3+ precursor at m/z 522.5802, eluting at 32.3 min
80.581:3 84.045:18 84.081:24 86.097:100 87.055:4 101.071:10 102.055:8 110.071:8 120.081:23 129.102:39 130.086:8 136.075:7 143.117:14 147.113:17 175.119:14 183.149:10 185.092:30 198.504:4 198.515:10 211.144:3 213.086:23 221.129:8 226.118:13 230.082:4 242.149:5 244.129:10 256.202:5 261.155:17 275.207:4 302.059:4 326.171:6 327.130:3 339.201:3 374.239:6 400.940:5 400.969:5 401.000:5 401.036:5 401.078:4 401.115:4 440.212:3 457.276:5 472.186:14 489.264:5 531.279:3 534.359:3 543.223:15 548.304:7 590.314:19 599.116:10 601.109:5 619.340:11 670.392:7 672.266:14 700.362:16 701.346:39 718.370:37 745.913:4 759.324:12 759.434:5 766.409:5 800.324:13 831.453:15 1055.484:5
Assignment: DPTSHDFFIDMLK
Match probability: 90%
Chemical formula: C71H104N16O22S
Calculated monoisotopic mass: 1564.7232 Da
Error: -2.8 ppm
Matched intensity: 40%
Bond coverage: 5 of 12
Protein: Smp_204390 (G4LX22)
Precursor neutral mass: 1564.719 Da
Order taken from the database: D1-P2, T3-D6, I9-L12
What each peak is: imm K-17 = 84.081, imm L/I = 86.097, imm H = 110.071, imm F = 120.081, y1-18 = 129.102, y1-17 = 130.086, y1 = 147.113, a2 = 185.092, b2 = 213.086, b6^2 = 327.130, y5 = 619.340, y6 = 766.409, b7 = 800.324
Apparently also in the isolation window: DPIQTDINK (2+), giving y2 = 261.155, b3 = 326.171, y3 = 374.239, y4 = 489.264, y5 = 590.314, y6 = 718.370, y7 = 831.453

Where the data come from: The sample was sourced from Schistosoma mansoni. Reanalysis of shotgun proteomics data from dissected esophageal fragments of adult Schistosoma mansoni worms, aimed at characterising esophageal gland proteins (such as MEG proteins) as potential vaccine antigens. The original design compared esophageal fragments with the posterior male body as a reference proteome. The sample: material: esophageal fragment of adult worm; time: adult, 45 days after mouse infection. Proteolytic enzyme: trypsin. Run on Q Exactive HF.